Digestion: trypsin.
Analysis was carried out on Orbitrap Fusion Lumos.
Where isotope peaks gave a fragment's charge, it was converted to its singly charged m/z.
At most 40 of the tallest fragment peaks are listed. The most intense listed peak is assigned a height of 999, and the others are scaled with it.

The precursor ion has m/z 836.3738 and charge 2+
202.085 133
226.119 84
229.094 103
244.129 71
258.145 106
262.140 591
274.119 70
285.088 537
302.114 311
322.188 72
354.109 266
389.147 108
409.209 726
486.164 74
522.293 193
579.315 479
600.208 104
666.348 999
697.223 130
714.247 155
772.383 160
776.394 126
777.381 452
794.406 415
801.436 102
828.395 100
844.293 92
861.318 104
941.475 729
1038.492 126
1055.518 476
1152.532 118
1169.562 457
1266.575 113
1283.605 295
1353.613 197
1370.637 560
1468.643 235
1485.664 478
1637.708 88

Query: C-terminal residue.
Lysine, K.

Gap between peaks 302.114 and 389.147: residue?
The residue matching the gap of 87.033 is serine (S), residue mass 87.032.

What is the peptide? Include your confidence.
WDSNNNFQSGLFDK
Match probability: 99%

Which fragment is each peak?
666.348 (y6), 941.475 (y8), 409.209 (y3), 262.140 (y2), 1370.637 (y12), 579.315 (y5), 1485.664 (y13), 1055.518 (y9), 1169.562 (y10), 777.381 (y7-NH3), 794.406 (y7), 302.114 (b2), 1283.605 (y11), 1468.643 (y13-NH3), 1353.613 (y12-NH3), 522.293 (y4), 714.247 (b6-NH3), 776.394 (y7-H2O), 1038.492 (y9-NH3), 1152.532 (y10-NH3), 1266.575 (y11-NH3), 389.147 (b3), 258.145 (internal SGL), 600.208 (b5-NH3), 861.318 (b7-NH3), 229.094 (internal NN), 486.164 (b4-NH3), 244.129 (y2-H2O), 274.119 (a2)

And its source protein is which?
Acetyl-CoA carboxylase, mitochondrial (HFA1, P32874), residues 1896 to 1909.

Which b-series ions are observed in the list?
b2 and b3.